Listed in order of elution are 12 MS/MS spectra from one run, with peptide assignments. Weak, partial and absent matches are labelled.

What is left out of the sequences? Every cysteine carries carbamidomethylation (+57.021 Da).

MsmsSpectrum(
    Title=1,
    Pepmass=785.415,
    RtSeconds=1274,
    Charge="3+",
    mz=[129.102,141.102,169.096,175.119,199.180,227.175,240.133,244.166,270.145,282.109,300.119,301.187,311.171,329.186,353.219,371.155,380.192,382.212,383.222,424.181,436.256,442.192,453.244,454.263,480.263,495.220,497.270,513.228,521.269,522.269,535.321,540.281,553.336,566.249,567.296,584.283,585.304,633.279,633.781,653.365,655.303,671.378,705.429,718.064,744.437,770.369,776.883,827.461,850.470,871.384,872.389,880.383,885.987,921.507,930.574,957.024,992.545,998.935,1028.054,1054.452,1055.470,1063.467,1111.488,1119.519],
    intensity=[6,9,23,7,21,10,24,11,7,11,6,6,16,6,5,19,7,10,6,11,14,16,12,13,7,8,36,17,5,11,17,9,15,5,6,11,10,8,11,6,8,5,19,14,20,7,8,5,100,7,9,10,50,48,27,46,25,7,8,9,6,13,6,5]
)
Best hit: DSPAAAAAPDGAT(fo)ATKPKPPPIGPK 0.15; else DSPAAAAAPDGATAT(fo)KPKPPPIGPK 0.15; else DSPAAAAAPDGATATK(fo)PKPPPIGPK 0.05; else something unlisted 0.65
Ion assignments under the best match:
129.102  y1-H2O
141.102  internal PA-CO
169.096  internal PA
240.133  internal PAA
244.166  y2
282.109  b3-H2O
300.119  b3
301.187  y3
311.171  internal PAAA
353.219  y7 2+
371.155  b4
424.181  b5-H2O
442.192  b5
453.244  internal PAAAAA
495.220  b6-H2O
513.228  b6
566.249  b7-H2O
655.303  b8
705.429  y7
718.064  y23 3+
744.437  y15 2+
850.470  y17 2+
885.987  y18 2+
921.507  y19 2+
930.574  y9
957.024  y20 2+
992.545  y21 2+
1028.054  y22 2+

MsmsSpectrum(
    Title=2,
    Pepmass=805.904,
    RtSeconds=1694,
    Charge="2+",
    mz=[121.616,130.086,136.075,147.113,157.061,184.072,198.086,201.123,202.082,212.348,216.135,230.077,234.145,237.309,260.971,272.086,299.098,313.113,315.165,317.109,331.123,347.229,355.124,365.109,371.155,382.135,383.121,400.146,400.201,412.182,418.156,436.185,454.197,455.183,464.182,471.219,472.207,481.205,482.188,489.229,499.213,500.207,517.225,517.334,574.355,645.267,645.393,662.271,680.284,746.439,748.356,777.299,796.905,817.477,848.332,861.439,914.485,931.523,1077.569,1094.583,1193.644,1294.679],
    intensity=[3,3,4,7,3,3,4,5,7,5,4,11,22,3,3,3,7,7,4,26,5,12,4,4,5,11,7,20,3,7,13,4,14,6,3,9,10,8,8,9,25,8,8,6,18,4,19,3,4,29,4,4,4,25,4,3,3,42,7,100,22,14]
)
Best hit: SNN(deam)TVYNATAGGIISK 0.95
Ion assignments:
130.086  y1-NH3
136.075  imm(Y)
147.113  y1
184.072  b2-H2O
201.123  internal TV
202.082  b2
216.135  y2-H2O
230.077  internal NN(deam)
234.145  y2
299.098  b3-H2O
313.113  internal NN(deam)T-H2O
317.109  b3
331.123  internal NN(deam)T
347.229  y3
400.146  b4-H2O
418.156  b4
489.229  a5
499.213  b5-H2O
517.225  b5
517.334  y5
574.355  y6
645.393  y7
662.271  b6-H2O
680.284  b6
746.439  y8
777.299  b7-NH3
796.905  parent-H2O 2+
817.477  y9
914.485  y10-NH3
931.523  y10
1094.583  y11
1193.644  y12

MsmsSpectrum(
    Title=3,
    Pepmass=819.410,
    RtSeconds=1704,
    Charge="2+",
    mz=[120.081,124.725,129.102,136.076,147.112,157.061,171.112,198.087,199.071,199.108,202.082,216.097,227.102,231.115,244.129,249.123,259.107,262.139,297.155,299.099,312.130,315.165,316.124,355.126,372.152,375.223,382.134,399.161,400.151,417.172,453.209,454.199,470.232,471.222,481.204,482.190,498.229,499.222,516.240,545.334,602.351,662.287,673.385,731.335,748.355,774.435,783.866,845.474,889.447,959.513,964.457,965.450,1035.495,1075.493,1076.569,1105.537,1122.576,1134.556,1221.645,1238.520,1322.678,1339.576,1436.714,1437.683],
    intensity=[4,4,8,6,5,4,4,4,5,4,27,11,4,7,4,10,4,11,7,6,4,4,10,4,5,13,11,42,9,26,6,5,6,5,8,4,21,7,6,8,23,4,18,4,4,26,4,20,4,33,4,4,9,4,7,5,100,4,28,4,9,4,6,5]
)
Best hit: SNNTVYNATAGGIIS(fo)K 0.90
Ion assignments:
129.102  y1-H2O
136.076  imm(Y)
147.112  y1
171.112  internal GI
198.087  internal NT-H2O
202.082  b2
216.097  internal NT
244.129  y2-H2O
262.139  y2
297.155  internal NTV-H2O
299.099  b3-NH3
315.165  internal NTV
316.124  b3
375.223  y3
399.161  b4-H2O
417.172  b4
498.229  b5-H2O
516.240  b5
602.351  y6
673.385  y7
774.435  y8
845.474  y9
959.513  y10
1122.576  y11
1221.645  y12

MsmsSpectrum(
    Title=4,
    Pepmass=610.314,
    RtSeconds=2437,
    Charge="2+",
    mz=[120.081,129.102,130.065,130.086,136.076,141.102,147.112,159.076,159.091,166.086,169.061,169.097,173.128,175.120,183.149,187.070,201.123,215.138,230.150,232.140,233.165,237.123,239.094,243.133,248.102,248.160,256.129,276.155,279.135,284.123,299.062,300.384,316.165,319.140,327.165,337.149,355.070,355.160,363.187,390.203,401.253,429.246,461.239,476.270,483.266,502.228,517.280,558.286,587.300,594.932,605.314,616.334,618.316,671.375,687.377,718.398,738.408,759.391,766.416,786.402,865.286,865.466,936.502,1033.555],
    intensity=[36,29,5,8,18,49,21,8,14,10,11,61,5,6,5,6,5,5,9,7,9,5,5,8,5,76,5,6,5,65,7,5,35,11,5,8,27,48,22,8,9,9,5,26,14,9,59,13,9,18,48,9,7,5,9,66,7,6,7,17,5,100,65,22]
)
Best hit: (fo)-SAPAFIELDTK 0.75; else S(fo)APAFIELDTK 0.15
Ion assignments under the best match:
120.081  imm(F)
129.102  y1-H2O
130.086  y1-NH3
141.102  internal AP-CO
147.112  y1
159.076  a2
169.061  b2-H2O
169.097  internal AP
187.070  b2
215.138  internal IE-CO
230.150  y2-H2O
243.133  internal IE
248.160  y2
256.129  a3
284.123  b3
316.165  internal PAF
327.165  a4
337.149  b4-H2O
355.160  b4
363.187  y3
390.203  internal FIE
429.246  internal PAFI
461.239  internal AFIE
476.270  y4
502.228  b5
517.280  y9 2+
587.300  y5-H2O
605.314  y5
671.375  internal PAFIEL
718.398  y6
865.466  y7
936.502  y8
1033.555  y9

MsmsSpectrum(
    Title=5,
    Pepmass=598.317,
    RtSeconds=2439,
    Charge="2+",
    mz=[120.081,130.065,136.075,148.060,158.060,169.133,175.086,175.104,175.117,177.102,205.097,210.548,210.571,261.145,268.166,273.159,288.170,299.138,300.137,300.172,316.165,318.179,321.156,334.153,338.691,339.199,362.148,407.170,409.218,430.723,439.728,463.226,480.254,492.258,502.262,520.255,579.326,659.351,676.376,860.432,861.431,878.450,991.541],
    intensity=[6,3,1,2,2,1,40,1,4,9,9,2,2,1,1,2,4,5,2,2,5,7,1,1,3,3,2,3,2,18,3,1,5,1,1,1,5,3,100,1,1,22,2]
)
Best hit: GFIW(ox)PVAAYR 0.90
Ion assignments:
120.081  imm(F)
136.075  imm(Y)
175.117  y1
177.102  a2
205.097  b2
268.166  internal PVA
288.170  internal IW(ox)-CO
300.172  b3-H2O
316.165  internal IW(ox)
318.179  b3
321.156  y2-NH3
338.691  y6 2+
339.199  internal PVAA
409.218  y3
439.728  y7 2+
463.226  y4-NH3
480.254  y4
492.258  a4
502.262  internal PVAAY
520.255  b4
579.326  y5
659.351  y6-NH3
676.376  y6
861.431  y7-NH3
878.450  y7
991.541  y8

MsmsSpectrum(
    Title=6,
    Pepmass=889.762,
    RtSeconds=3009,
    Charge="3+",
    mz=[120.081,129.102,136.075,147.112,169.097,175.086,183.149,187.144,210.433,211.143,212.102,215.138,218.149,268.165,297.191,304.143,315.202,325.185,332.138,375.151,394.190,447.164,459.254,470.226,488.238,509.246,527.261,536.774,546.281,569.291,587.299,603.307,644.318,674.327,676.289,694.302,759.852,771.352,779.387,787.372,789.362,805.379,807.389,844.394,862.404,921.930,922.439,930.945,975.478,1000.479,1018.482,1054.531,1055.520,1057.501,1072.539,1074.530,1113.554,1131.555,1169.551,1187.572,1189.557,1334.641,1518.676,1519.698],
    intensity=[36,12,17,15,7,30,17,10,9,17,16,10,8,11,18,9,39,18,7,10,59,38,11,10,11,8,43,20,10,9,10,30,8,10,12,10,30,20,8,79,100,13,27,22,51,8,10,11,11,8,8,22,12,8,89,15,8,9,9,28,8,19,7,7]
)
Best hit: LTGTDVGYPGGLWFDPLGW(diox)GSGSPAK 0.45; else LTGTDVGYPGGLW(diox)FDPLGWGSGSPAK 0.40; else something unlisted 0.15
Ion assignments under the best match:
120.081  imm(F)
129.102  y1-H2O
136.075  imm(Y)
147.112  y1
187.144  a2
212.102  internal PGG
215.138  b2
218.149  y2
268.165  internal PLG
297.191  y3-H2O
315.202  y3
325.185  internal PGGL
375.151  internal TGTD
459.254  y5
470.226  b5-H2O
488.238  b5
546.281  y6
569.291  b6-H2O
587.299  b6
603.307  y7
644.318  b7
759.852  y14-H2O 2+
779.387  a8
807.389  b8
922.439  y18-NH3 2+
930.945  y18 2+
1000.479  b11-H2O
1018.482  b11
1113.554  b12-H2O
1131.555  b12
1189.557  y23-H2O 2+

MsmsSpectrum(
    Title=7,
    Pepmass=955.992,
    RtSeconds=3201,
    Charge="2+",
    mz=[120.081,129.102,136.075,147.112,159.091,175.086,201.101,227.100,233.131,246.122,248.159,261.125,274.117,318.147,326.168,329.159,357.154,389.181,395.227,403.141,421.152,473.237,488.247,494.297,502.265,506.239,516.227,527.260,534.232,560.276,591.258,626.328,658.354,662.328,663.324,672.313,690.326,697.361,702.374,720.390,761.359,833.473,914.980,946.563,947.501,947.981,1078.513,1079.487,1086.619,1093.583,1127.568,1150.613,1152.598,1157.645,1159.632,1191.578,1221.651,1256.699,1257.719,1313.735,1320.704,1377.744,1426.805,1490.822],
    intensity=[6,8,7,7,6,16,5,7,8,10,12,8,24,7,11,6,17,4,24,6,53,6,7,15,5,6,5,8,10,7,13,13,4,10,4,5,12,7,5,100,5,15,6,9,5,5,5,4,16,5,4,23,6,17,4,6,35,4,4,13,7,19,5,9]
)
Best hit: WAM(diox)LGVAGM(ox)LLPEVFTK 0.55; else W(diox)AMLGVAGM(ox)LLPEVFTK 0.35
Ion assignments under the best match:
120.081  imm(F)
129.102  y1-H2O
147.112  y1
159.091  imm(W)
227.100  internal PE
233.131  internal M(ox)L-CO
248.159  y2
261.125  internal M(ox)L
318.147  internal GM(ox)L
326.168  internal PEV
389.181  internal AGM(ox)L
395.227  y3
403.141  b3-H2O
421.152  b3
473.237  internal PEVF
494.297  y4
506.239  a4
516.227  b4-H2O
534.232  b4
591.258  b5
662.328  a6
672.313  b6-H2O
690.326  b6
702.374  y6-H2O
720.390  y6
761.359  b7
833.473  y7
946.563  y8
1078.513  b10
1086.619  y10-CH4SO
1093.583  y9
1150.613  y10
1157.645  y11-CH4SO
1191.578  b11
1221.651  y11
1313.735  y13-CH4SO
1320.704  y12
1377.744  y13
1490.822  y14

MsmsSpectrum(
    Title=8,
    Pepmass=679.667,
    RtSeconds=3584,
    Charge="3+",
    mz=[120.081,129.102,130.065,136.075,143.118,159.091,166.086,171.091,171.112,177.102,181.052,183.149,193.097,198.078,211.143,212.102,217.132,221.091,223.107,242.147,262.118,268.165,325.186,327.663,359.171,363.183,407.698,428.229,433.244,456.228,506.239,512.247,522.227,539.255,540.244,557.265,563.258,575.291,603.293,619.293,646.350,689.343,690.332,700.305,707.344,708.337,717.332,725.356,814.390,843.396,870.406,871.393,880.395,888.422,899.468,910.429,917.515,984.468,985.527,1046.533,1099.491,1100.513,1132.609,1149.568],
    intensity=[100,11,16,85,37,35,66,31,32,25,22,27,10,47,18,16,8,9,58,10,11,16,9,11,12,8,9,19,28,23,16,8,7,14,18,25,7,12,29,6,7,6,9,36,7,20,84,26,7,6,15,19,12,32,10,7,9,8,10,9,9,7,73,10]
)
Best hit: GLAGSGNPAYPGGPFFNPLGF 0.90
Ion assignments:
120.081  imm(F)
136.075  imm(Y)
143.118  a2
166.086  y1
171.112  b2
183.149  internal PL-CO
211.143  internal PL
212.102  internal NP
223.107  y2
242.147  b3
262.118  internal FN
268.165  internal PLG
325.186  internal NPL
359.171  internal FNP
433.244  y4
506.239  internal PFFN
539.255  b7-H2O
540.244  b7-NH3
557.265  b7
603.293  internal PFFNP
707.344  b9-H2O
725.356  b9
870.406  b10-H2O
871.393  b10-NH3
888.422  b10
1149.568  y11

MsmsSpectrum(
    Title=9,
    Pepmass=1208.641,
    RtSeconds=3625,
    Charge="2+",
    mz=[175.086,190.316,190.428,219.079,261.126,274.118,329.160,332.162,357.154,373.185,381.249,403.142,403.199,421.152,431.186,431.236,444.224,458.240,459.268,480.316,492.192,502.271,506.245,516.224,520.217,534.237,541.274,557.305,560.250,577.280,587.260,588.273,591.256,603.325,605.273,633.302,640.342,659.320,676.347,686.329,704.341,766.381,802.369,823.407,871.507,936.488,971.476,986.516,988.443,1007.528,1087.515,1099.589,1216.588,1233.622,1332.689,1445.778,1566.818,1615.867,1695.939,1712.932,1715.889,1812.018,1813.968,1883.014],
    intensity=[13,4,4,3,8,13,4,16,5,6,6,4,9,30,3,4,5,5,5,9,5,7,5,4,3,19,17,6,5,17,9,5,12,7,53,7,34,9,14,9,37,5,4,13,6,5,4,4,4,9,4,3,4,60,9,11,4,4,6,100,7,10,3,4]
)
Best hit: W(ox)AM(ox)LAVPGILVPEALGYGNWVK 0.75; else something unlisted 0.25
Ion assignments:
175.086  a1
219.079  internal AM(ox)
261.126  internal M(ox)L
274.118  b2
332.162  internal AM(ox)L
357.154  b3-CH4SO
381.249  internal LAVP
403.142  b3-H2O
403.199  internal AM(ox)LA
421.152  b3
480.316  internal PGILV
506.245  a4
516.224  b4-H2O
534.237  b4
541.274  b5-CH4SO
577.280  a5
587.260  b5-H2O
603.325  y5
605.273  b5
640.342  b6-CH4SO
676.347  a6
686.329  b6-H2O
704.341  b6
766.381  y6
823.407  y7
936.488  y8
1007.528  y9
1216.588  y11-NH3
1233.622  y11
1332.689  y12
1445.778  y13
1615.867  y15
1712.932  y16

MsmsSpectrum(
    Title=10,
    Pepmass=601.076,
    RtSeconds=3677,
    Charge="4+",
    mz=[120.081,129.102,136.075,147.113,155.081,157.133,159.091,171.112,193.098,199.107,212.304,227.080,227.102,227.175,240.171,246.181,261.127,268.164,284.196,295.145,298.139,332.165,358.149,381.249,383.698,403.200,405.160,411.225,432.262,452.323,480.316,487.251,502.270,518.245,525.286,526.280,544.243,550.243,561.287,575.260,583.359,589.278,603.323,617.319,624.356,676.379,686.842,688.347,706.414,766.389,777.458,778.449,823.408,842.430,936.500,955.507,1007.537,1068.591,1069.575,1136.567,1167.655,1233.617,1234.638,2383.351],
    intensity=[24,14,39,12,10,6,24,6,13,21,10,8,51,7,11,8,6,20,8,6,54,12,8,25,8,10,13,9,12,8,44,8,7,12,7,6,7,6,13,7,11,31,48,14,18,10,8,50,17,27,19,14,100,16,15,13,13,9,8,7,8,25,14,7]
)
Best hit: WAM(ox)LAVPGILVPEALGYGNWVK at M+1 0.75; else W(ox)AMLAVPGILVPEALGYGNWVK at M+1 0.20
Ion assignments under the best match:
129.102  y1-H2O
136.075  imm(Y)
147.113  y1
155.081  internal PG
159.091  imm(W)
171.112  internal AV
199.107  internal PE-CO
227.102  internal PE
227.175  internal IL
246.181  y2
261.127  internal M(ox)L
268.164  internal AVP
284.196  internal LAV
298.139  internal PEA
332.165  internal AM(ox)L
358.149  internal GNW
381.249  internal LAVP
383.698  y6 2+
403.200  internal AM(ox)LA
405.160  b3
411.225  internal PEAL
432.262  y3
480.316  internal PGILV
518.245  b4
525.286  b5-CH4SO
561.287  a5
589.278  b5
603.323  y5
617.319  y11 2+
688.347  b6
766.389  y6
823.408  y7
842.430  b8
936.500  y8
955.507  b9
1007.537  y9
1068.591  b10
1136.567  y10
1167.655  b11
1233.617  y11

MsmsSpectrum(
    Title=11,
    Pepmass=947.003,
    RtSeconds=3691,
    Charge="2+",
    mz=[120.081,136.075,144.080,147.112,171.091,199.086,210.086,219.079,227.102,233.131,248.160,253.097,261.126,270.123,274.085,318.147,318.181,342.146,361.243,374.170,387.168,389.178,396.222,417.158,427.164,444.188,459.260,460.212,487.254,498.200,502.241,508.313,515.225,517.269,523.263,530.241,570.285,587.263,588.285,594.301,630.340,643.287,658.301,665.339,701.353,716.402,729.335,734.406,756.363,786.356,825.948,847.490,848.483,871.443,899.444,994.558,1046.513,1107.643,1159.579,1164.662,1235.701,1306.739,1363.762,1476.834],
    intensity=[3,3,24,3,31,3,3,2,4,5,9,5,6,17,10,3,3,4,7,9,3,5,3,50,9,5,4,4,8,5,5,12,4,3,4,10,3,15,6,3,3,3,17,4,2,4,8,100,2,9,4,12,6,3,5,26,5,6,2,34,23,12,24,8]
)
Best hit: (fo)-WAMLGAAGIFIPEFLTK 0.90
Ion assignments:
120.081  imm(F)
147.112  y1
227.102  internal PE
248.160  y2
318.181  internal GIF
361.243  y3
374.170  internal PEF
417.158  b3
487.254  internal FIPE
508.313  y4
530.241  b4
587.263  b5
658.301  b6
716.402  y6-H2O
729.335  b7
734.406  y6
786.356  b8
847.490  y7
871.443  a9
899.444  b9
994.558  y8
1046.513  b10
1107.643  y9
1164.662  y10
1235.701  y11
1306.739  y12
1363.762  y13
1476.834  y14

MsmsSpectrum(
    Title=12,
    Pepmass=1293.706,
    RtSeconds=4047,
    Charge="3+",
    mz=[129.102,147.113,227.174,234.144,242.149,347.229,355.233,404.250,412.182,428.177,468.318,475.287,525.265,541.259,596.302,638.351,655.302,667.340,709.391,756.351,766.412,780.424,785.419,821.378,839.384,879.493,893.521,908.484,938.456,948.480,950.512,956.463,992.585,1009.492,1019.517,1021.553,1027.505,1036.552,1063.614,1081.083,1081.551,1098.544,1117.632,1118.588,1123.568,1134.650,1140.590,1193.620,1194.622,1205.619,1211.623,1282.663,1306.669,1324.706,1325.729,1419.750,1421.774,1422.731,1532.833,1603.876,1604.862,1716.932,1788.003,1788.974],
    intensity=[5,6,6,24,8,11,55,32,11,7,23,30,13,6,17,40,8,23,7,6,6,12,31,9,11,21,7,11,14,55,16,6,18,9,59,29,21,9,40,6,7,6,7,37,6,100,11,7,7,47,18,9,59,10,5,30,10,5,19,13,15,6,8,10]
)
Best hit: IIQLPQGELAAPTNDINTTVALALLTSVAYFYAGLSK at M+2 0.98
Ion assignments:
129.102  y1-H2O
147.113  y1
227.174  b2
234.144  y2
242.149  internal IQ
347.229  y3
355.233  b3
404.250  y4
412.182  internal PQGE
428.177  internal PTND
468.318  b4
475.287  y5
525.265  internal PQGEL
541.259  internal PTNDI
596.302  internal PQGELA
638.351  y6
655.302  internal PTNDIN
785.419  y7
879.493  b8
948.480  y8
992.585  b9
1019.517  y9
1063.614  b10
1117.632  b11-NH3
1118.588  y10
1134.650  b11
1205.619  y11
1306.669  y12
1419.750  y13
1532.833  y14
1603.876  y15
1788.003  y17

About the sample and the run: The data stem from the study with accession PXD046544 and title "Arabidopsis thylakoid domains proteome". The sample originates from Arabidopsis thaliana. The study maps the protein composition of thylakoid membrane domains (grana, grana margins or connecting domain, curvature, stroma lamellae) in Arabidopsis. Thylakoids were fractionated by digitonin solubilisation and differential centrifugation, and fractions were analysed by shotgun proteomics. The two runs here are a grana and a stroma lamellae fraction. Experimental condition: strain: Col-0; genotype: wild type; material: thylakoid stroma lamellae fraction. The digesting enzyme was trypsin. For these measurements the instrument was Q Exactive and fragmentation was done by HCD.